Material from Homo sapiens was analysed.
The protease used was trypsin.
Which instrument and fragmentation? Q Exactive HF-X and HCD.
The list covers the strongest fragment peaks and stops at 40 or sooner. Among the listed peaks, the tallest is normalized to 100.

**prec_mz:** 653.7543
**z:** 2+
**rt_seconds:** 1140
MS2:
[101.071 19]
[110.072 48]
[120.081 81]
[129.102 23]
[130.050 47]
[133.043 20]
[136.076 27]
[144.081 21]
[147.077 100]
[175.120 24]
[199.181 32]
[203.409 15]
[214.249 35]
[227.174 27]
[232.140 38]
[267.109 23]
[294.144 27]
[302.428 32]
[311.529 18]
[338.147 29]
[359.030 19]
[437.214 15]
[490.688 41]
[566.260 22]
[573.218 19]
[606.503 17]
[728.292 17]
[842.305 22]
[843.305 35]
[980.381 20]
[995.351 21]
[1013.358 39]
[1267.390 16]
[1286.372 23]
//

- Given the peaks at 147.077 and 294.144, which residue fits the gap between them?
  Measured gap 147.067 versus residue mass 147.068: a match to phenylalanine (F).

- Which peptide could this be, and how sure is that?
  EHAVEGDC(+57.02)DFQ 98%

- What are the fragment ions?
    101.071 imm Q
  110.072 imm H
  120.081 imm F
  130.050 y1-NH3
  133.043 imm C(cam)
  147.077 y1
  267.109 b2
  294.144 y2
  338.147 b3
  437.214 b4
  566.260 b5
  995.351 b9-H2O
  1013.358 b9